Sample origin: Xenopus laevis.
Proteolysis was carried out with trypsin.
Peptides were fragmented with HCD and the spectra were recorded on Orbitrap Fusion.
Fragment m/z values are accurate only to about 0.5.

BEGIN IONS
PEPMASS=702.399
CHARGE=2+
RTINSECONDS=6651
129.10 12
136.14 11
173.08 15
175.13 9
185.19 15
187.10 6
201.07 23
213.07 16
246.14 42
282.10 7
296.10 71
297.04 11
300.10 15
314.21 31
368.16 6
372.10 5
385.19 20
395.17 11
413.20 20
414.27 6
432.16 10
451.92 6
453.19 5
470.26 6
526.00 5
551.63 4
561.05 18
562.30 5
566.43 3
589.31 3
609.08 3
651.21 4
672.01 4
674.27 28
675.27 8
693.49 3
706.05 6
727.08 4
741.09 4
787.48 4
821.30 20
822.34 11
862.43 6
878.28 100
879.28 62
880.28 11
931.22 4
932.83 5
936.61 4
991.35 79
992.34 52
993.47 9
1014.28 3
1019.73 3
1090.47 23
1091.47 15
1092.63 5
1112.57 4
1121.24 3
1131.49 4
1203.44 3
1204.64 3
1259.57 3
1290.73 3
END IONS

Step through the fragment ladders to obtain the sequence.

Charge 2+ and m/z 702.399 put the neutral mass of the precursor at 1402.783 Da.

We read the y series from the C-terminus, starting from water plus a proton (19.018):
y1 175.13: +156.11 = R
y2 246.14: +71.01 = A
y? 432.16: +186.02 = a gap that may be W, or A + D, or E + G, or S + V (this step gives no order)
y? 561.05: +128.89 = E
y? 674.27: +113.22 = L/I
y? 821.30: +147.03 = F
y? 878.28: +56.98 = G
y? 991.35: +113.07 = L/I
y? 1090.47: +99.12 = V
y? 1203.44: +112.97 = L/I
y? 1290.73: +87.29 = S
The last y ion falls 113.06 short of MH+, which corresponds to L/I

Series: b; read from: N-terminus; start: a proton (1.007):
b2 201.07: +200.06 = a gap that may be A + E, or C + P, or L/I + S, or T + V (this step gives no order)
b3 314.21: +113.14 = L/I
b4 413.20: +98.99 = V

The steps fix LSLVLGFLE[186.02]AR, where a mass stands for residues that they leave open. Mass does not tell L from I, so L stands for either.

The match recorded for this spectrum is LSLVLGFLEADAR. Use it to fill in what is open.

186.02 = AD (calculated 186.064)
The whole peptide comes to 1402.782 Da, against 1402.783 measured.

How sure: 99%
Fragment ions: 175.13 = y1 | 246.14 = y2 | 432.16 = y4 | 561.05 = y5 | 674.27 = y6 | 821.30 = y7 | 878.28 = y8 | 991.35 = y9 | 1090.47 = y10 | 1203.44 = y11 | 1290.73 = y12 | 201.07 = b2 | 314.21 = b3 | 413.20 = b4 | 296.10 = b3-H2O | 395.17 = b4-H2O | 173.08 = a2 | 385.19 = a4 | 693.49 = precursor-H2O(2+) | 414.27 = b4 isotope | 675.27 = y6 isotope | 822.34 = y7 isotope | 879.28 = y8 isotope | 992.34 = y9 isotope | 1091.47 = y10 isotope | 1204.64 = y11 isotope